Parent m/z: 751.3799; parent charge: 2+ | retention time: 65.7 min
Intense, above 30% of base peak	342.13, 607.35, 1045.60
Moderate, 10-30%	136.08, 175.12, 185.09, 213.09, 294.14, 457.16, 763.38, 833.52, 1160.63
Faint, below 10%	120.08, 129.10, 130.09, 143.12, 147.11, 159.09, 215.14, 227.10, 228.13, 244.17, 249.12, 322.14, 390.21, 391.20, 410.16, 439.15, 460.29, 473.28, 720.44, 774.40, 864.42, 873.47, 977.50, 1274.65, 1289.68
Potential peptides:
* DPEDPDLIFTALR: almost certain, 99%
Monoisotopic mass: 1500.7460 Da | Precursor mass error: -0.5 ppm | Backbone bonds with an ion: 8 of 12 | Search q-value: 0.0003
Explained peaks:
ion	m/z
y1	175.12
y4	460.29
y5	607.35
y6	720.44
y7	833.52
y9	1045.60
y10	1160.63
y11	1289.68
b2	213.09
b3	342.13
b4	457.16
b4-H2O	439.15
a2	185.09
int PE	227.10
int FT	249.12
imm(F)	120.08

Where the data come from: The proteins were cleaved with trypsin. Spectra from Q Exactive Plus, fragmentation method HCD.